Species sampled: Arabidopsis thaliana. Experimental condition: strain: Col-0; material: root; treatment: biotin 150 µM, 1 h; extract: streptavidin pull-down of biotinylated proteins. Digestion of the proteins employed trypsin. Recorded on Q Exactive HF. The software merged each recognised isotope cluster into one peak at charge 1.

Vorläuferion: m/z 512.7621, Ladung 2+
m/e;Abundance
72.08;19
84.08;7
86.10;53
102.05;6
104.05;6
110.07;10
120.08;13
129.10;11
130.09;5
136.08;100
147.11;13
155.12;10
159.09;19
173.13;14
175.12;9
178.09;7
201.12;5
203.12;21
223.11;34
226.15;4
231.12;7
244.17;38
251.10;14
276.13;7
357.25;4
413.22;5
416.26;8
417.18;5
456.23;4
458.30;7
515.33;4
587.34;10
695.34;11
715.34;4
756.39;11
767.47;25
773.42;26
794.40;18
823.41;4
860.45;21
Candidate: YSWETLPK at M+1 - fairly confident
Elemental formula: C49H70N10O14; Cleavages seen: 7 of 7; Neutral mass: 1023.510 Da (M+1 peak); Order not fixed by the main ion series: none
Identified fragments: 147.11 -> y1; 244.17 -> y2; 357.25 -> y3; 458.30 -> y4; 587.34 -> y5; 773.42 -> y6; 860.45 -> y7; 251.10 -> b2; 129.10 -> y1-H2O; 130.09 -> y1-NH3; 226.15 -> y2-H2O; 756.39 -> y6-NH3; 223.11 -> a2; 417.18 -> WET internal; 84.08 -> immonium K-NH3; 86.10 -> immonium L/I; 102.05 -> immonium E; 136.08 -> immonium Y; 159.09 -> immonium W